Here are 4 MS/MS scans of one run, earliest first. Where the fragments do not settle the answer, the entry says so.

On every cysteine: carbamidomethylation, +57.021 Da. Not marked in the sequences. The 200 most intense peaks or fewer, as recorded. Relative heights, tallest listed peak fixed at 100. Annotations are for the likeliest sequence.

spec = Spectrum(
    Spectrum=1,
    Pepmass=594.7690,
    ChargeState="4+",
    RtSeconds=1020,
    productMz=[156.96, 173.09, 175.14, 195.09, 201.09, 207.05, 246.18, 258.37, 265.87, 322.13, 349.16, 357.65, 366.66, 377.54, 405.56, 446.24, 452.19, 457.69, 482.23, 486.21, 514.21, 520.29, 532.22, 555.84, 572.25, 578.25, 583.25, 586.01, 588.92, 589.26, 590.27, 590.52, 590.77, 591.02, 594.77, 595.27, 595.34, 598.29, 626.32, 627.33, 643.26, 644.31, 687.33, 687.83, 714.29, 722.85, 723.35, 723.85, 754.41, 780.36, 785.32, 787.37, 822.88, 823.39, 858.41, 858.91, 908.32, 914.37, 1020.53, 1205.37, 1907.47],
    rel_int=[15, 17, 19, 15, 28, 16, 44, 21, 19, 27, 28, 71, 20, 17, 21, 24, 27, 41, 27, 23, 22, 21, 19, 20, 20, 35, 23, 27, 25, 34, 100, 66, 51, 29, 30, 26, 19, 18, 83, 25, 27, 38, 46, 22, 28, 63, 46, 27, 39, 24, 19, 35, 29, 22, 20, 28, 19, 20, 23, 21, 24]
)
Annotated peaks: none
Proposed sequence: no confident match

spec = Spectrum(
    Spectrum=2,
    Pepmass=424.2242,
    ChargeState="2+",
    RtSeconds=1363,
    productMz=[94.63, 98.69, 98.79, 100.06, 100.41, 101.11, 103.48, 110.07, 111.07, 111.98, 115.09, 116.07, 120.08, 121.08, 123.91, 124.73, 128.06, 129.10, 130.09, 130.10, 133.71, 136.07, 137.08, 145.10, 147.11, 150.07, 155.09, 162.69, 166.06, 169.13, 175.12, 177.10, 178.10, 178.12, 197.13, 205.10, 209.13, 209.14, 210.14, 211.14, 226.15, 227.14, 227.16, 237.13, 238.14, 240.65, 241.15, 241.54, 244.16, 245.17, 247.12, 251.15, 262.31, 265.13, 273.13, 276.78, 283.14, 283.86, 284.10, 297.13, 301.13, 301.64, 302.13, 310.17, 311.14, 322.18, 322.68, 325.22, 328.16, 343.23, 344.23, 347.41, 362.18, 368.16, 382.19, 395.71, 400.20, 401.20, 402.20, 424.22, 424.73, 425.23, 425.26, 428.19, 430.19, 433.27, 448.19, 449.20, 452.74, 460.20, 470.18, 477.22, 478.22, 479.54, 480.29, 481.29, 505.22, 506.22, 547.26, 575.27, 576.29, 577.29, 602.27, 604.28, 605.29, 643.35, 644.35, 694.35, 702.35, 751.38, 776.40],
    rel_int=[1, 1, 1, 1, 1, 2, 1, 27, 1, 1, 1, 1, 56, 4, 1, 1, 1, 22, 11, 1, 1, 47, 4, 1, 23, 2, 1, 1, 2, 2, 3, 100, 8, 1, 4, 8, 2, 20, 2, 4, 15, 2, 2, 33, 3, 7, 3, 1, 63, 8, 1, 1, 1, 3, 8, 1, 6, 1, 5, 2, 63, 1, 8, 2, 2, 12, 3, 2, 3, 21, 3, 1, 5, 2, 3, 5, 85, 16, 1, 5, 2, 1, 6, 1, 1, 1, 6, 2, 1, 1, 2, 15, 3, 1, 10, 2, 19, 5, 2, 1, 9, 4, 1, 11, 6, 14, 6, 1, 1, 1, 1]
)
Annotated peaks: none
Proposed sequence: unidentified

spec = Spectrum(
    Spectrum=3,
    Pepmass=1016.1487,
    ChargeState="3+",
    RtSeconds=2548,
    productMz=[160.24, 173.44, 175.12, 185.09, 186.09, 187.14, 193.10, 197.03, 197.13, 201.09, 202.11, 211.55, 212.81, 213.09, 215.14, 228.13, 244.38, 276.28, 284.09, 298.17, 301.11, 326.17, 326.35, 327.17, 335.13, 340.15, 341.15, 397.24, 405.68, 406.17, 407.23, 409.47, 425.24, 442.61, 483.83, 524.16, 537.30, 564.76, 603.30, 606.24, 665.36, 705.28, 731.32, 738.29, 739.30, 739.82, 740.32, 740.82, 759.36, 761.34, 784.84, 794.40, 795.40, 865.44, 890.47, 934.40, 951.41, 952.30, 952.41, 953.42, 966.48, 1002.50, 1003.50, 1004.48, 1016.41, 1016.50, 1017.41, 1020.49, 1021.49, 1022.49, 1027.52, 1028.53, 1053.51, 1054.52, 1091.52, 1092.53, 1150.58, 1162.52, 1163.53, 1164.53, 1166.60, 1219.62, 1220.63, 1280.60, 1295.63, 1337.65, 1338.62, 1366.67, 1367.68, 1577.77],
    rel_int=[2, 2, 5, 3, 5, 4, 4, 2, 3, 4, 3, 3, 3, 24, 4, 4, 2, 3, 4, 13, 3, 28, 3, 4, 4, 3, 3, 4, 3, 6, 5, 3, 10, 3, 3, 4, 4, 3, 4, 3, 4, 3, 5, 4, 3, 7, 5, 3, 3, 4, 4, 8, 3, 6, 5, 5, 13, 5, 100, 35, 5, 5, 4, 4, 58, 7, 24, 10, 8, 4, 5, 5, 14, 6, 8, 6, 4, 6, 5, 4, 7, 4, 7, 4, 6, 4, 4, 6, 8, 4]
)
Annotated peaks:
537.30 → y4
665.36 → y5
794.40 → y6
966.48 → y8
1053.51 → y9
1166.60 → y10
1295.63 → y11
1366.67 → y12
865.44 → b8
1002.50 → b9
1162.52 → b10
1091.52 → b20++
739.82 → b13-H2O++
740.32 → b13-H2O++ iso1
740.82 → b13-H2O++ iso2
795.40 → y6 iso1
1003.50 → b9 iso1
1054.52 → y9 iso1
1163.53 → b10 iso1
1164.53 → b10 iso2
1367.68 → y12 iso1
Proposed sequence: EGLVLTN[Deamidated]HHCGYNAIAELSTAEQNYLK [favoured, 80%]; else none of these [outside chance, 20%]

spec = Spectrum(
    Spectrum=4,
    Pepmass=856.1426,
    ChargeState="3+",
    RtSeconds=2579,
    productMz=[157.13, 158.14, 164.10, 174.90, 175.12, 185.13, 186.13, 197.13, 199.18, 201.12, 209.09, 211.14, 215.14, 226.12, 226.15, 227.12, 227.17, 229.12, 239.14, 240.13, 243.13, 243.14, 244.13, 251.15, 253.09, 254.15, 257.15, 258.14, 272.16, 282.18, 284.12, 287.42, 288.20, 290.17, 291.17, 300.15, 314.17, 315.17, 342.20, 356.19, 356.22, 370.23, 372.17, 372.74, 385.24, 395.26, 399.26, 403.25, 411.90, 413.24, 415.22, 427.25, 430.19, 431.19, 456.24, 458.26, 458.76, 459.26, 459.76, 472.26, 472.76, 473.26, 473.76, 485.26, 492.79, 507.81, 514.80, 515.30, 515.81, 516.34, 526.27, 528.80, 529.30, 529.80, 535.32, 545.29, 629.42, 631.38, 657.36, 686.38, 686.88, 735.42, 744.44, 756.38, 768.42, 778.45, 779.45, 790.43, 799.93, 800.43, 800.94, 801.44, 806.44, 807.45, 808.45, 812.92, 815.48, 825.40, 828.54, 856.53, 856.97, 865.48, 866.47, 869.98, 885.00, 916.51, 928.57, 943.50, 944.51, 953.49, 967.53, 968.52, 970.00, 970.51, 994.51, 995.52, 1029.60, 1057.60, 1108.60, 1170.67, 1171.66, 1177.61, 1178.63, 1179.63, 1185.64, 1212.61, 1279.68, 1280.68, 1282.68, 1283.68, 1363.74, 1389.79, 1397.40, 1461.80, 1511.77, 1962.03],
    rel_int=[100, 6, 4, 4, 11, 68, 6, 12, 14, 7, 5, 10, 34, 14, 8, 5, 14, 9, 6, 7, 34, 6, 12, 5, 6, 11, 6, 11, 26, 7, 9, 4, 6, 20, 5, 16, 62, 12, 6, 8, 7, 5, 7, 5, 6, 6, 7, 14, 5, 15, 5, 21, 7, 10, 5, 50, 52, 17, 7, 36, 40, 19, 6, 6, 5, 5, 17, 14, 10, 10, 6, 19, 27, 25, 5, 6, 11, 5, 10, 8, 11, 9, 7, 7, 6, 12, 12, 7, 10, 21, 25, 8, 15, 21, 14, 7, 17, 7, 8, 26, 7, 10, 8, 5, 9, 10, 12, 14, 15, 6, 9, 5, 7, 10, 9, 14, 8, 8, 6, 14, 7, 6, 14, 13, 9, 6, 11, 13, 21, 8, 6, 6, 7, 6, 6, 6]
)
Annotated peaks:
290.17 → y2
403.25 → y3
516.34 → y4
629.42 → y5
744.44 → y6
815.48 → y7
928.57 → y8
1170.67 → y10
885.00 → y15++
185.13 → b2
314.17 → b3
427.25 → b4
272.16 → y2-H2O
385.24 → y3-H2O
157.13 → a2
399.26 → a4
300.15 → internal-LAD
342.20 → internal-DIL
356.19 → internal-LNQ
356.22 → internal-IEI
370.23 → internal-LIE[Methyl]
372.17 → internal-LEE
413.24 → internal-LADI
485.26 → internal-EILE
158.14 → a2 iso1
186.13 → b2 iso1
291.17 → y2 iso1
315.17 → b3 iso1
Proposed sequence: AIEILEENKDKLNQLADILIE[Methyl]K [probable, 90%]
Molecular formula: C114H196N28O38 | Theoretical neutral mass: 2565.4265 Da | Bonds covered: 12 of 21 | Source protein: ATP-dependent zinc metalloprotease FtsH (ftsH, A5FGN4) | Protein positions: 594-615 | Species: Flavobacterium johnsoniae

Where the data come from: Source species: Flavobacterium johnsoniae UW101. The sample: strain: UW101; material: soluble fraction; extract: SDS-PAGE gel bands, trypsin digest. The digest was prepared with trypsin. Note that the instrument was Orbitrap Fusion Lumos.